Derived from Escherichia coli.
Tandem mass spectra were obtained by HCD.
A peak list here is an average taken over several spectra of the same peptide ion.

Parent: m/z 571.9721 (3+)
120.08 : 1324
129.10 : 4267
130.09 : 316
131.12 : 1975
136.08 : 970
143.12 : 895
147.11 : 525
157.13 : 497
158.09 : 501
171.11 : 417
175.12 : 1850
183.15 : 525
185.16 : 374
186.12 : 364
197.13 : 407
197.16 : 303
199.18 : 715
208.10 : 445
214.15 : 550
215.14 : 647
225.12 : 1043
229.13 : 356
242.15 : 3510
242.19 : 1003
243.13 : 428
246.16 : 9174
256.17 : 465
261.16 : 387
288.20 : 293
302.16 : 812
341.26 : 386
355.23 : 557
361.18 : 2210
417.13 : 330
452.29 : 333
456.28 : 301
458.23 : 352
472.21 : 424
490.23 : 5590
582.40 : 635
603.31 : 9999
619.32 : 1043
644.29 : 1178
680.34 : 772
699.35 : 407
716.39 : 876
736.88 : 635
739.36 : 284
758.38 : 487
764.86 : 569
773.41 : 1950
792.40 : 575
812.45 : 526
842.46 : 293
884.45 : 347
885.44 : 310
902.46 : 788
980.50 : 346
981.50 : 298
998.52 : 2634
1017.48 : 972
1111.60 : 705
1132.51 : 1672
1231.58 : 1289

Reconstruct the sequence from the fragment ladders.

Precursor record: m/z 571.9721 | charge 3+ | neutral mass 1712.894 Da.

The y-ion series, read from the C-terminus, with a start of 19.018 (water plus a proton):
y1 175.12: +156.10 = R
y2 246.16: +71.04 = A
y3 361.18: +115.02 = D
y4 490.23: +129.05 = E
y5 603.31: +113.08 = L/I
y6 716.39: +113.08 = L/I
y7 773.41: +57.02 = G
y8 902.46: +129.05 = E
y9 1017.48: +115.02 = D
y10 1132.51: +115.03 = maybe D
y11 1231.58: +99.07 = V
Taking the last y ion from MH+ leaves 482.32 = a stretch of undetermined residues

b ions read from the N-terminal end; the starting point is a proton (1.007):
b2 242.15: +241.14 = a gap that could be L/I + Q
b3 355.23: +113.08 = L/I
b5 582.40: +227.17 = a gap that could be K + V
b7 812.45: +230.05 = maybe D + D
b? 998.52: +186.07 = a gap that could be W, or A + D, or E + G
b? 1111.60: +113.08 = L/I

Between the cleavages of b 355.23 and y 1231.58, by the precursor mass: 128.10 = K

Putting the steps together: {241.14}LKV{115.03}DEGLLEDAR. This is not a full sequence. Leu and Ile weigh the same, so both are written L.

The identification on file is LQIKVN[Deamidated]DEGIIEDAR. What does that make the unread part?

The gap of 241.14 is LQ, calculated 241.143.
The gap of 115.03 is N[Deamidated], calculated 115.027.
Its calculated mass is 1712.894 Da, and the precursor gives 1712.894.

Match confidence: very strong
Identified fragments: y1+ 175.12 | y2+ 246.16 | y3+ 361.18 | y4+ 490.23 | y5+ 603.31 | y5++ 302.16 | y6+ 716.39 | y7+ 773.41 | y8+ 902.46 | y9+ 1017.48 | y10+ 1132.51 | y11+ 1231.58 | y12++ 680.34 | y13++ 736.88 | b2+ 242.15 | b3+ 355.23 | b5+ 582.40 | b7+ 812.45 | b9+ 998.52 | b10+ 1111.60 | y1-NH3+ 158.09 | y2-NH3+ 229.13 | y4-H2O+ 472.21 | y8-H2O+ 884.45 | y8-NH3+ 885.44 | y14-NH3++ 792.40 | b2-NH3+ 225.12 | b9-H2O+ 980.50 | b9-NH3+ 981.50 | a2+ 214.15 | int. GI-CO 143.12 | int. GI 171.11 | int. IE-CO 215.14 | int. IK 242.19 | int. IE 243.13 | int. IKV 341.26 | int. N[Deamidated]DEG 417.13 | int. IKVN[Deamidated] 456.28 | int. KVN[Deamidated]D 458.23